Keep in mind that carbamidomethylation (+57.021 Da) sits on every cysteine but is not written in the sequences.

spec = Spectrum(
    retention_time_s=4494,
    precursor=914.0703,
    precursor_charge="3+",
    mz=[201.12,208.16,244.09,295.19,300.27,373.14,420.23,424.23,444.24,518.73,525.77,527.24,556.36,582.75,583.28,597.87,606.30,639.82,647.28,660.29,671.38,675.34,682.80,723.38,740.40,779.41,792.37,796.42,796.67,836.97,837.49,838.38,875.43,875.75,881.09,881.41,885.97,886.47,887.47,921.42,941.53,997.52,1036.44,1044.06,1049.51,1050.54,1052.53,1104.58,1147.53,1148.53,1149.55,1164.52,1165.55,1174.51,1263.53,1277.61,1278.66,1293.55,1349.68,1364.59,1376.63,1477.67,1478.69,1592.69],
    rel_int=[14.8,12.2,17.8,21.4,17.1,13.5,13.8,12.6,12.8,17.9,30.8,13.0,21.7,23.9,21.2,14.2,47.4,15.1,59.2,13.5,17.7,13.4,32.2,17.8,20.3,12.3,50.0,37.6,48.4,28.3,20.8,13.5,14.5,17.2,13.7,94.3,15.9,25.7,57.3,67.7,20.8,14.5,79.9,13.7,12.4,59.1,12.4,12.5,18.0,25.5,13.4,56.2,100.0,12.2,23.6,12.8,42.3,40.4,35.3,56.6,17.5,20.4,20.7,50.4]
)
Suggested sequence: GR[Label:13C(6)]AEGEWEDQEALDYFS[Phospho]DK[Label:2H(4)]ESGK[Label:2H(4)] (confidence 99%)
Modified residues: a heavy SILAC label on R2, phosphorylation on S17, a SILAC label on K19 and a SILAC label on K23
Formula: C107[13C]6H157[2H]8N30O47P
Calculated mass: 2739.1884 Da
Precursor mass error: +0.2 ppm
Bond coverage: 16 of 22
Protein match: Bcl-2-associated transcription factor 1 (BCLAF1, Q9NYF8)
Organism: Homo sapiens
Neutral mass: 2739.189 Da
Stretches of unproven order: G1-E4, G5-E6, Y15-F16, G22-K23
Identified fragments: 1165.55: y10-H3PO4 | 881.41: prec-H3PO4+++ | 1036.44: b9 | 921.42: b8 | 647.28: b11++ | 1050.54: y9-H3PO4 | 887.47: y8-H3PO4 | 1364.59: b12 | 1164.52: b10 | 1592.69: b14 | 792.37: b7 | 606.30: b6 | 1278.66: y11-H3PO4 | 1293.55: b11 | 1349.68: y12-H3PO4 | 682.80: b12++ | 525.77: y9-H3PO4++ | 1148.53: y9 | 582.75: b10++ | 1263.53: y10 | 556.36: y5 | 295.19: y3 | 583.28: y10-H3PO4++ | 1477.67: b13 | 740.40: y7-H3PO4 | 518.73: b9++ | 244.09: internal-DQ | 671.38: y6 | 1376.63: y11 | 639.82: y11-H3PO4++ | 420.23: b4 | 373.14: internal-EDQ | 838.38: y7 | 675.34: y12-H3PO4++ | 444.24: y8-H3PO4++ | 424.23: y4 | 208.16: y2 | 1174.51: b20-H3PO4++

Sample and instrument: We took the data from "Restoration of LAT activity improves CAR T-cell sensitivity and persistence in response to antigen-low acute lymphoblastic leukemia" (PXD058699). Species: Homo sapiens. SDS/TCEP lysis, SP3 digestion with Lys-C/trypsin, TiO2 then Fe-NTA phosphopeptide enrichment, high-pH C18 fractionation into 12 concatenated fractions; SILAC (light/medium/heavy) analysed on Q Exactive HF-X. Experimental condition: strain: Jurkat (CD22BBz CAR clone) co-incubated with NALM6; material: cells; time: 15 min co-incubation; extract: phosphopeptides (TiO2 and Fe-NTA enrichment); fraction: high pH fraction 5. Digestion was done with trypsin. MS instrument: Q Exactive HF-X | fragmentation: HCD.